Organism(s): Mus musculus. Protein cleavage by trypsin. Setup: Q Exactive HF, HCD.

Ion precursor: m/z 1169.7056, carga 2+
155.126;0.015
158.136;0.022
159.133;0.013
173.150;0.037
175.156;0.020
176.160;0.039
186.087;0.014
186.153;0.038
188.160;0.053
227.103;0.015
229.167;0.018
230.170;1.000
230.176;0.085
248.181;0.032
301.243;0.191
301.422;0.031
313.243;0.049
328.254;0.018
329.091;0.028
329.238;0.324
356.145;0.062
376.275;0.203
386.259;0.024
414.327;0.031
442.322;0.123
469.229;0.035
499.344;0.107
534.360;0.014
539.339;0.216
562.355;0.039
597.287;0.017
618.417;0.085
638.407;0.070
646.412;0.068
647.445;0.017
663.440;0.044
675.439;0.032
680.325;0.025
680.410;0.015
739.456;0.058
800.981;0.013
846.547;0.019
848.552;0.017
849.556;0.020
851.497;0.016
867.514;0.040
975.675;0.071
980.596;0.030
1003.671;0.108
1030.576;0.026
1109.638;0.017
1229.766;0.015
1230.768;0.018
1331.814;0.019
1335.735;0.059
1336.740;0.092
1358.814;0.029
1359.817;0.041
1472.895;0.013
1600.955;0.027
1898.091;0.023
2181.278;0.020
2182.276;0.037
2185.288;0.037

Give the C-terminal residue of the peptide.
Lysine (K)

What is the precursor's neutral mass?
2337.397 Da = 2 × (m/z − 1.00728).

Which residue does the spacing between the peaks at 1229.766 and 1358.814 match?
The step is 129.048; glutamate (E) has residue mass 129.043 and matches it.

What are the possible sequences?
[TMT6plex]-VIGFK[TMT6plex]PEEIQTVYK[TMT6plex], probability 99%

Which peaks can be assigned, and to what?
227.103  internal PE
230.170  cleaved tag
301.243  a1
329.238  b1
356.145  internal PEE
376.275  y1
414.327  a2
442.322  b2
469.229  internal PEEI
499.344  b3
539.339  y2
562.355  internal GFK[TMT6plex]
597.287  internal PEEIQ
618.417  a4
638.407  y3
646.412  b4
675.439  internal IGFK[TMT6plex]
739.456  y4
867.514  y5
975.675  a5
980.596  y6
1003.671  b5
1109.638  y7
1229.766  b7
1230.768  b7 iso1
1335.735  y9
1336.740  y9 iso1
1358.814  b8
1359.817  b8 iso1